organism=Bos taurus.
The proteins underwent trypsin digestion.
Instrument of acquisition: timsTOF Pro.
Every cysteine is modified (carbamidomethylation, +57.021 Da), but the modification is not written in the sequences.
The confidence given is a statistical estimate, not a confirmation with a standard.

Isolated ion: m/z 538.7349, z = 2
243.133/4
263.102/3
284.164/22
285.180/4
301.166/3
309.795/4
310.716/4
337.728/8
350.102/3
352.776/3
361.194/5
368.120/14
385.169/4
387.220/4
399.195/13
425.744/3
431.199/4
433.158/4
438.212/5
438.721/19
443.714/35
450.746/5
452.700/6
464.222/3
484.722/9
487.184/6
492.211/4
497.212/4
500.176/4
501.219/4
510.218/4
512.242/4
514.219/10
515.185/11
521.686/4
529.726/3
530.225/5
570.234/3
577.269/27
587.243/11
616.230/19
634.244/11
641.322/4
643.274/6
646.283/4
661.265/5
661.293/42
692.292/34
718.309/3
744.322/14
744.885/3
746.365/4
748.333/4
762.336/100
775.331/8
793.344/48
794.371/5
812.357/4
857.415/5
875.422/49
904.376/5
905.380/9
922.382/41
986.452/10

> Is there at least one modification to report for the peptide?
No, nothing to report.

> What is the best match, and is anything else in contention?
1. GPETDSEWR: 99%

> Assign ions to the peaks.
361.194 is y2, 577.269 is y4, 692.292 is y5, 793.344 is y6, 922.382 is y7, 510.218 is y8++, 385.169 is b4, 775.331 is y6-H2O, 904.376 is y7-H2O, 501.219 is y8-H2O++, 529.726 is parent-H2O++, 530.225 is parent-NH3++

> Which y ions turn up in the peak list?
y2, y4, y5, y6, y7 and y8.